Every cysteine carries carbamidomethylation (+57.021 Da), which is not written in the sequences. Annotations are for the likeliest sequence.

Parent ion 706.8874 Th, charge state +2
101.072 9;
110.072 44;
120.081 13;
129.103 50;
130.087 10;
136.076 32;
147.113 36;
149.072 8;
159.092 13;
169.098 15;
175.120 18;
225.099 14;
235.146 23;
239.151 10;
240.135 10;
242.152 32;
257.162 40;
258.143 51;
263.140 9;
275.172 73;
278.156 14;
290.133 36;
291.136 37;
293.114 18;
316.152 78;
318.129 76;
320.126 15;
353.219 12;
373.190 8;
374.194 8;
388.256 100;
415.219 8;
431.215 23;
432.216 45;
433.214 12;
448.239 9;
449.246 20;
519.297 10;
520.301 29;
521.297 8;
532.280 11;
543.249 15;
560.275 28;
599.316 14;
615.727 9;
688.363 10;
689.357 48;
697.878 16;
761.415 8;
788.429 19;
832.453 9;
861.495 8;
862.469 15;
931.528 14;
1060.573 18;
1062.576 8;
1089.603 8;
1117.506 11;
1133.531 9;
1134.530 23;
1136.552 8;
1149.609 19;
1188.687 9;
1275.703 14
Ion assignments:
147.113	y1 +K
861.495	y8
1089.603	y10 +DL
1188.687	y11 +V
1275.703	y12 +S
225.099	b2 +HS
129.103	y1-H2O
130.087	y1-NH3
697.878	precursor-H2O++
110.072	Imm-H
120.081	Imm-F
Candidates:
- HSVDLIGRPFGSK [0.90]
Calculated monoisotopic mass: 1411.7572 Da; Mass error: +2.2 ppm; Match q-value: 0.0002; Protein: tRNA (adenine(58)-N(1))-methyltransferase catalytic subunit TRMT61A (TRMT61A, Q96FX7)

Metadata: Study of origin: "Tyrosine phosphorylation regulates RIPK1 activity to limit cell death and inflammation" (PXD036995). The material is from Homo sapiens. Sample conditions: strain: HEK293T; material: cells; genotype: overexpression of Flag-tagged human RIPK1; treatment: anti-Flag pull-down of Flag-RIPK1; extract: anti-Flag immunoprecipitate, in-gel tryptic digest. Protease used: trypsin. The spectra come from Orbitrap Fusion, and fragmentation was by HCD.